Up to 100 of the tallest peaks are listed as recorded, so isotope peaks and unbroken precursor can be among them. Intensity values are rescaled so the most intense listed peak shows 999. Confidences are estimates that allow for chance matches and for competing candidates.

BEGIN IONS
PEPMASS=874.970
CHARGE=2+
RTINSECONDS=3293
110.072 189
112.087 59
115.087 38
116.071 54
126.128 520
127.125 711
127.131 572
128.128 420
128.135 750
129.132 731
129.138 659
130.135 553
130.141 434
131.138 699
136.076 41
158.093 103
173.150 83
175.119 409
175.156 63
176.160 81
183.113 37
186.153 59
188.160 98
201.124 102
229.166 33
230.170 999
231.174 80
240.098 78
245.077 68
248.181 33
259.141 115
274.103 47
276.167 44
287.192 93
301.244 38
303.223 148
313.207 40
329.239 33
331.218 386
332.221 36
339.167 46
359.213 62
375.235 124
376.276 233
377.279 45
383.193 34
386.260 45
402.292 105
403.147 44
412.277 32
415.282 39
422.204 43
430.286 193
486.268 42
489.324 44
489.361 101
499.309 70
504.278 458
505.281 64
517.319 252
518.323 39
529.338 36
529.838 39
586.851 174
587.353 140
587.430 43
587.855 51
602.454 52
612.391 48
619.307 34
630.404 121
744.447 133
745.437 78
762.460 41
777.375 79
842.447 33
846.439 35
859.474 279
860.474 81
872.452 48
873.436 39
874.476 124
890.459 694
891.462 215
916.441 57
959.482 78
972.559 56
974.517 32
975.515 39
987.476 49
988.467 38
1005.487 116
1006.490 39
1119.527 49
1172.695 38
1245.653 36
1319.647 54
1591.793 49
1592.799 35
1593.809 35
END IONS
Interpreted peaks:
y1 +R	175.119
y2 +T	276.167
y3 +V	375.235
y4 +E	504.278
y5 +D	619.307
y7 +SA	777.375
y8 +L	890.459
y9 +N[+0.9840]	1005.487
y10 +N	1119.527
y12 +SL	1319.647
b1 +[+229.1629]-T	331.218
b2 +V	430.286
b3 +S	517.319
b4 +L	630.404
b5 +N	744.447
b6 +N[+0.9840]	859.474
b7 +L	972.559
b10 +SAD	1245.653
y1-NH3	158.093
y2-NH3	259.141
y4-H2O	486.268
y8-H2O	872.452
y9-H2O	987.476
y9-NH3	988.467
b2-H2O	412.277
b3-H2O	499.309
b4-H2O	612.391
b6-NH3	842.447
a1	303.223
a2	402.292
a3	489.324
internal SL-H2O	183.113
internal SL	201.124
internal DE	245.077
internal SAD	274.103
internal SADE	403.147
imm(R-NH3)	112.087
cleaved tag	230.170
reporter	126.128
reporter	127.125
reporter	127.131
reporter	128.128
reporter	128.135
reporter	129.132
reporter	129.138
reporter	130.135
reporter	130.141
reporter	131.138
cleaved tag+i	231.174
b1+i	332.221
y4+i	505.281
b3+i	518.323
b6+i	860.474
y8+i	891.462
y9+i	1006.490
Top hit: [+229.1629]-TVSLNN[+0.9840]LSADEVTR
Confidence: 99%
Chemical formula: C70[13C]4H126N19[15N]O28
Explained intensity: 81%
Cleavages seen: 12 of 13
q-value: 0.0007
Source protein: NADH dehydrogenase [ubiquinone] 1 alpha subcomplex subunit 2 (Ndufa2, Q9CQ75)
Location: 76-89
Residues the ladder does not order: S8-A9

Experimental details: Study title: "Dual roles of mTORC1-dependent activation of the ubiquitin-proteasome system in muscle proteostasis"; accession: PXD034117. Organism: Mus musculus. Sample conditions: material: skeletal muscle. Peptides were generated by digestion with trypsin. For these measurements the instrument was Q Exactive HF.